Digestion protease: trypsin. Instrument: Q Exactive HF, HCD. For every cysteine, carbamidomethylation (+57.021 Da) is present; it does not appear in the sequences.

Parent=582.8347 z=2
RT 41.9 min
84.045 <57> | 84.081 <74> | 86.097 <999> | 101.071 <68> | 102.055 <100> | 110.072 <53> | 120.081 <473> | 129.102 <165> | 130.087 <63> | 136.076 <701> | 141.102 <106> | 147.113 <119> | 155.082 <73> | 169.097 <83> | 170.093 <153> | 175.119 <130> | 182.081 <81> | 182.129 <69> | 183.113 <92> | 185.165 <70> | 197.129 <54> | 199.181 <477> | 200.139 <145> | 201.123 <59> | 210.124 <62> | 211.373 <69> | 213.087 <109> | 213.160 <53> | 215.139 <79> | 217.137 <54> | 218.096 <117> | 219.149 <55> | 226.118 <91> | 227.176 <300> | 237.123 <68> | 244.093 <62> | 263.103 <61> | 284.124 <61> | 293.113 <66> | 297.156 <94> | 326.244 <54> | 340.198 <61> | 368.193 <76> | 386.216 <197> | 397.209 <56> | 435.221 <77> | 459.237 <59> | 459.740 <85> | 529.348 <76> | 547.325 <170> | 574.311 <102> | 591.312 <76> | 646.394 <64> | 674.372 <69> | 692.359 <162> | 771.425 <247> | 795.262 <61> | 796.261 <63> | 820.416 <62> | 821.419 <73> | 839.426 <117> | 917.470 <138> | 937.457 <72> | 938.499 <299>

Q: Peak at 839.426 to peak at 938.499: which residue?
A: The gap comes to 99.073. The residue that fits is valine (V), residue mass 99.068.

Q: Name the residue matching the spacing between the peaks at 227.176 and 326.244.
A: The gap is 99.068, which matches valine (V), residue mass 99.068.

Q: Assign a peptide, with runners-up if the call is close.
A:
- LIVFTGVSGSGK (prob. 0.99)

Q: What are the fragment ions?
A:
86.097: Imm-L/I
199.181: a(2)+
120.081: Imm-F
227.176: b(2)+
938.499: y(10)+
129.102: y(1)-H2O+
692.359: y(8)+
147.113: y(1)+
839.426: y(9)+
435.221: y(5)+
591.312: y(7)+
84.081: Imm-K-NH3
821.419: y(9)-H2O+
185.165: int(IV-CO)
130.087: y(1)-NH3+
326.244: b(3)+
213.160: int(IV)

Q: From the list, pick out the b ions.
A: b2 and b3.